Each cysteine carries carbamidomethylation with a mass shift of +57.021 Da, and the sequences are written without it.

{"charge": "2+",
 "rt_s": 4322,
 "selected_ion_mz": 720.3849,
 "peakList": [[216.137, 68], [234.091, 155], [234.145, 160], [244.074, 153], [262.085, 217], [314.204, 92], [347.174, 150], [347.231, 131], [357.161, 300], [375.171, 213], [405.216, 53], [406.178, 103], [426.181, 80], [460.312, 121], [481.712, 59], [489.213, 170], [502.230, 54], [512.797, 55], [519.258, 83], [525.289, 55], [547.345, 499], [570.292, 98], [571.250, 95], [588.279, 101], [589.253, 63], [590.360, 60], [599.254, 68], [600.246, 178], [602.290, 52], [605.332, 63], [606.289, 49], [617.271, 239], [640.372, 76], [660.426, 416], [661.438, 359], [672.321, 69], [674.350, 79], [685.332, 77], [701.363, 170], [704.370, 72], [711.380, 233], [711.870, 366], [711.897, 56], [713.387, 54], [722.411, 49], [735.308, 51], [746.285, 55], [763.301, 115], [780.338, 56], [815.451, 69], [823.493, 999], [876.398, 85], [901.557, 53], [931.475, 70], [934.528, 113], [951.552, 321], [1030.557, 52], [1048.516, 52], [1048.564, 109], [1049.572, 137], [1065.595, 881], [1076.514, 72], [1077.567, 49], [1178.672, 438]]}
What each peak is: {"y2": 234.145, "y3": 347.231, "y4": 460.312, "y5": 547.345, "y6": 660.426, "y7": 823.493, "y8": 951.552, "y9": 1065.595, "y10": 1178.672, "y11 2+": 640.372, "b2": 262.085, "b3": 375.171, "b4": 489.213, "b5": 617.271, "b6": 780.338, "y2-H2O": 216.137, "y8-NH3": 934.528, "y9-NH3": 1048.564, "b2-H2O": 244.074, "b3-H2O": 357.161, "b5-NH3": 600.246, "b6-NH3": 763.301, "b7-NH3": 876.398, "b9-NH3": 1076.514, "a2": 234.091, "a3": 347.174, "prec-H2O 2+": 711.380, "prec-NH3 2+": 711.870, "internal QYL": 405.216, "internal INQY": 519.258, "y9-NH3 isotope": 1049.572}
Likeliest peptide: CTINQYLSLISK
Confidence: 99%
Molecular formula: C63H106N16O20S | Calculated monoisotopic mass: 1438.7490 Da | Share of listed intensity explained: 74% | Precursor neutral mass: 1438.755 Da

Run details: The specimen is from Adineta vaga. Recorded for this sample: material: whole animal soluble protein extract. Peptides were produced with trypsin as the protease. Tandem mass spectra were obtained on timsTOF Pro.